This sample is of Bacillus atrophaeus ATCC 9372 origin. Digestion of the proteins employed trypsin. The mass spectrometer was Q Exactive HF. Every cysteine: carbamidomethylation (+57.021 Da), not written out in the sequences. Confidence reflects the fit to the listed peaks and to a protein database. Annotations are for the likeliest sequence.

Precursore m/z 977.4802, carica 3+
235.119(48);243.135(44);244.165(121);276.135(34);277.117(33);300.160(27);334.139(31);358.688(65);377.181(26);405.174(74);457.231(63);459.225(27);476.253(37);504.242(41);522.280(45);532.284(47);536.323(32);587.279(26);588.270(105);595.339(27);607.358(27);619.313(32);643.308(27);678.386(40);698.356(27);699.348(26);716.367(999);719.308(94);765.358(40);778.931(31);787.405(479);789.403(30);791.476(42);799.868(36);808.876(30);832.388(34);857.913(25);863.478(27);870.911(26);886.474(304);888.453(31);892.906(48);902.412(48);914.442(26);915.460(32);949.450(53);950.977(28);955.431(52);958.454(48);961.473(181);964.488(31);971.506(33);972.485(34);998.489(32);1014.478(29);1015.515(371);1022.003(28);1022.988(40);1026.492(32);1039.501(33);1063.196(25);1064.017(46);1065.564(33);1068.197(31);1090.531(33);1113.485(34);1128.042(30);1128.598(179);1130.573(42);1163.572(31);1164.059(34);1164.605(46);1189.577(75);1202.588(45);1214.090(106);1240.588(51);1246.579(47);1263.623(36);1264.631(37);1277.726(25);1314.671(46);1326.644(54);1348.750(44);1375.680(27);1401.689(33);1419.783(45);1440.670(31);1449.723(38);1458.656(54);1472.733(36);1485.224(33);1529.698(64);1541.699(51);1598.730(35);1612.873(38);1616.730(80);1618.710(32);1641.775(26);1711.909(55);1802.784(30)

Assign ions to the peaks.
mz,ion
716.367,y7
787.405,y8
1015.515,y10
886.474,y9
961.473,b9
1128.598,y11
1214.090,y23^2
1616.730,b16
1189.577,b11
405.174,b4
358.688,y7^2
1529.698,b15
1458.656,b14
949.450,b18-H2O^2
892.906,b17-H2O^2
958.454,b18^2
1246.579,b12
532.284,y5
1314.671,y12
1064.017,b20-NH3^2
243.135,LE internal
504.242,b5
1022.988,b19^2
765.358,b15^2
476.253,a5
799.868,b16-H2O^2
1472.733,y14
1263.623,y24^2
1598.730,b16-H2O
276.135,b3
1401.689,y13
277.117,FE internal
619.313,y6
998.489,y10-NH3
1163.572,y22^2
1440.670,b14-H2O
334.139,GFE internal
1128.042,y21^2
1802.784,b17
808.876,b16^2
1014.478,b19-NH3^2
698.356,y7-H2O
699.348,y7-NH3
587.279,b6-H2O
377.181,a4

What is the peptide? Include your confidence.
AGFEVTAERPMGPDASWLEVAPSGAQTR (0.99)

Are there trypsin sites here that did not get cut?
No missed cleavages.